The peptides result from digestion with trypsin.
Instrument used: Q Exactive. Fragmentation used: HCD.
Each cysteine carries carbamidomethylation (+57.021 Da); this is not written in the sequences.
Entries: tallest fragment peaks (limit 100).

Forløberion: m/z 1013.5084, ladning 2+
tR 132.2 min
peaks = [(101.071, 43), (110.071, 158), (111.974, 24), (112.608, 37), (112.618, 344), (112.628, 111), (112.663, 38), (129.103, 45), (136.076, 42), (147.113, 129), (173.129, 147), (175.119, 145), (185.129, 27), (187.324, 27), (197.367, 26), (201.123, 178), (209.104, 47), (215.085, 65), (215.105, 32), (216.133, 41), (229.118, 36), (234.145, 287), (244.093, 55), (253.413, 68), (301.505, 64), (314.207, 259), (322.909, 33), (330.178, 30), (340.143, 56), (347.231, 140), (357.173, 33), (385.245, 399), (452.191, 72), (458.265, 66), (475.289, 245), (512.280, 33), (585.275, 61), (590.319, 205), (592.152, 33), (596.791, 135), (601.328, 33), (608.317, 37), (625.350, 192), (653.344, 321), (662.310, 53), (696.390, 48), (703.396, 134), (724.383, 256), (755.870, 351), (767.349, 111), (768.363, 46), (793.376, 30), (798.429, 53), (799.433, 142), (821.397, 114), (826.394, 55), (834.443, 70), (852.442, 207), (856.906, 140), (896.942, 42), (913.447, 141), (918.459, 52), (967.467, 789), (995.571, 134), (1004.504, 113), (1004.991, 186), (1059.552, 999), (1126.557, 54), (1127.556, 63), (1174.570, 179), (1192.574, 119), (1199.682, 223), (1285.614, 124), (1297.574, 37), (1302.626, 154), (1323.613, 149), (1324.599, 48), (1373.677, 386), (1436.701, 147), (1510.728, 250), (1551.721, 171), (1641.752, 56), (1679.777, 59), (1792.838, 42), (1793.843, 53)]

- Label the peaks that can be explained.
  101.071 [Q immonium], 110.071 [H immonium], 129.103 [y1-H2O], 147.113 [y1], 173.129 [a2], 185.129 [internal-LA], 201.123 [b2], 209.104 [internal-HA], 216.133 [y2-H2O], 229.118 [internal-LD], 234.145 [y2], 244.093 [internal-QD], 314.207 [b3], 340.143 [internal-AMH], 347.231 [y3], 385.245 [b4], 452.191 [internal-HAQD], 458.265 [y4-NH3], 475.289 [y4], 590.319 [y5], 596.791 [b11(2+)], 625.350 [a6], 653.344 [b6], 662.310 [b12(2+)], 696.390 [a7], 703.396 [y6], 724.383 [b7], 755.870 [y13(2+)], 767.349 [b14-H2O(2+)], 821.397 [y14(2+)], 834.443 [y7], 852.442 [b8], 856.906 [y15(2+)], 896.942 [b16(2+)], 913.447 [y16(2+)], 967.467 [b9], 1004.504 [p-H2O(2+)], 1004.991 [p-NH3(2+)], 1059.552 [y9], 1174.570 [y10], 1192.574 [b11], 1285.614 [y11-NH3], 1302.626 [y11], 1323.613 [b12], 1373.677 [y12], 1436.701 [b13], 1510.728 [y13], 1551.721 [b14], 1641.752 [y14], 1679.777 [b15], 1792.838 [b16], 1793.843 [b16 13C]

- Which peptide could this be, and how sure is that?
  SILAMHAQDPQMLDQLSK
Posterior probability: 99%